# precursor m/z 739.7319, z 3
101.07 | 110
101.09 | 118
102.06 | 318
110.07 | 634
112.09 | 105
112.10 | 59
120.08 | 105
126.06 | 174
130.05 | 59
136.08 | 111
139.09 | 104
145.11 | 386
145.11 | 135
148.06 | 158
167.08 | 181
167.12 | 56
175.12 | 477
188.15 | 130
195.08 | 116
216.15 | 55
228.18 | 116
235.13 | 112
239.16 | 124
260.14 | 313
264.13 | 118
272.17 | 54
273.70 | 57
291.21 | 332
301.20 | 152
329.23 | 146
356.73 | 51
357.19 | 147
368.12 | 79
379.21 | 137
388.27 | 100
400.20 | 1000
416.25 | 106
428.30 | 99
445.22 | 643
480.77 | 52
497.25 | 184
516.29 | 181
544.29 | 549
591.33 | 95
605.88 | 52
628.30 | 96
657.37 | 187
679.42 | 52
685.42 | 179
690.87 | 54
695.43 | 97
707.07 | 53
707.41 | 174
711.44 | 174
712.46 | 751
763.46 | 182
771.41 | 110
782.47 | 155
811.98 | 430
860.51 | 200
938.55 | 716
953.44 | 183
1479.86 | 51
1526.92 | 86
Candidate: [iTRAQ4plex]-DAS[Phospho]PPPAFK[iTRAQ4plex]PEPPK[iTRAQ4plex]AR
Chance of being right: 0.99
Molecular formula: C90[13C]9H158N24[15N]3O28P
Precursor mass error: +0.8 ppm
Cleavages seen: 9 of 15
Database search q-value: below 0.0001
From protein: Tight junction protein 2 (Tjp2, Q9Z0U1)
Peak annotations:
101.07 | 110 <unknown>
101.09 | 118 <unknown>
102.06 | 318 <imm(E)>
110.07 | 634 <unknown>
112.09 | 105 <imm(R-NH3)>
112.10 | 59 <unknown>
120.08 | 105 <imm(F)>
126.06 | 174 <unknown>
130.05 | 59 <unknown>
136.08 | 111 <unknown>
139.09 | 104 <unknown>
145.11 | 386 <cleaved tag>
145.11 | 135 <unknown>
148.06 | 158 <unknown>
167.08 | 181 <unknown>
167.12 | 56 <unknown>
175.12 | 477 <y1>
188.15 | 130 <unknown>
195.08 | 116 <unknown>
216.15 | 55 <unknown>
228.18 | 116 <unknown>
235.13 | 112 <unknown>
239.16 | 124 <unknown>
260.14 | 313 <b1>
264.13 | 118 <unknown>
272.17 | 54 <unknown>
273.70 | 57 <unknown>
291.21 | 332 <unknown>
301.20 | 152 <unknown>
329.23 | 146 <unknown>
356.73 | 51 <y5++>
357.19 | 147 <unknown>
368.12 | 79 <unknown>
379.21 | 137 <unknown>
388.27 | 100 <unknown>
400.20 | 1000 <b3-H3PO4>
416.25 | 106 <unknown>
428.30 | 99 <unknown>
445.22 | 643 <unknown>
480.77 | 52 <unknown>
497.25 | 184 <b4-H3PO4>
516.29 | 181 <unknown>
544.29 | 549 <unknown>
591.33 | 95 <b9-H3PO4++>
605.88 | 52 <y8++>
628.30 | 96 <unknown>
657.37 | 187 <unknown>
679.42 | 52 <y9++>
685.42 | 179 <int. PPAFK[iTRAQ4plex]>
690.87 | 54 <unknown>
695.43 | 97 <y5-NH3>
707.07 | 53 <p-H3PO4+++>
707.41 | 174 <unknown>
711.44 | 174 <unknown>
712.46 | 751 <y5>
763.46 | 182 <y11++>
771.41 | 110 <unknown>
782.47 | 155 <int. PPPAFK[iTRAQ4plex]>
811.98 | 430 <y12++>
860.51 | 200 <y13++>
938.55 | 716 <y7>
953.44 | 183 <unknown>
1479.86 | 51 <unknown>
1526.92 | 86 <unknown>

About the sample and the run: The specimen is from Mus musculus. Sample conditions: material: primary astrocytes; extract: singly phosphorylated peptides; fraction: 2. Digestion enzyme: trypsin. Run on Q Exactive.